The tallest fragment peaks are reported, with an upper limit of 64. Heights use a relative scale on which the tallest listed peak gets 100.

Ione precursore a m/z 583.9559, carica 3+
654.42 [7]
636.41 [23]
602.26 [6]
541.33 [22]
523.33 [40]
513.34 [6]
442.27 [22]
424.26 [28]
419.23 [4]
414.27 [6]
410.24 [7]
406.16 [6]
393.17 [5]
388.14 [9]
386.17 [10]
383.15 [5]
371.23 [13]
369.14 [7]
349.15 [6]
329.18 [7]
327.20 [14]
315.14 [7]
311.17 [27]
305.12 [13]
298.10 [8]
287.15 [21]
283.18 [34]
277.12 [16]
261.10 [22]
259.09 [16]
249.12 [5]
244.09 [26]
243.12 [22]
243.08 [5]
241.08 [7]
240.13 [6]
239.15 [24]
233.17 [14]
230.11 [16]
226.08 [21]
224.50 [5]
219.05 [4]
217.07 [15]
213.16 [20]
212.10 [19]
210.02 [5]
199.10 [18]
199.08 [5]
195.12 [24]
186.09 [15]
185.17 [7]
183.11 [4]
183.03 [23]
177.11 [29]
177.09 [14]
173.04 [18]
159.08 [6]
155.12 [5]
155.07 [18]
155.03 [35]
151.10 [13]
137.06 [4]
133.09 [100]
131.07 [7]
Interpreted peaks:
  177.09 y2
  230.11 b3
  329.18 b4
  442.27 b5
  541.33 b6
  654.42 b7
  159.08 y2-H2O
  212.10 b3-H2O
  311.17 b4-H2O
  424.26 b5-H2O
  523.33 b6-H2O
  636.41 b7-H2O
  414.27 a5
  513.34 a6
  371.23 internal GTVL
  386.17 internal EAAN
  388.14 internal EEE
  406.16 internal FEE
Suggested sequence: AGTVLVLFEEEAANEAS
How sure: 90%
Mods: none
Elemental formula: C76H120N18O29
Monoisotopic mass: 1748.8469 Da
Precursor mass error: -0.6 ppm
Share of listed intensity explained: 29%
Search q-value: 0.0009

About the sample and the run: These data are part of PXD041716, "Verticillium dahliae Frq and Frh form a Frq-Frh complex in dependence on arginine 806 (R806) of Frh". Derived from Verticillium dahliae JR2. Conditions of this sample: strain: JR2; material: mycelium; medium: simulated xylem medium; time: 2 days; extract: GFP pull-down eluate. The peptides come from proteins digested with trypsin. The data come from Q Exactive HF. The peak lists were processed by MaxQuant, which moves fragments of known charge to their 1+ m/z.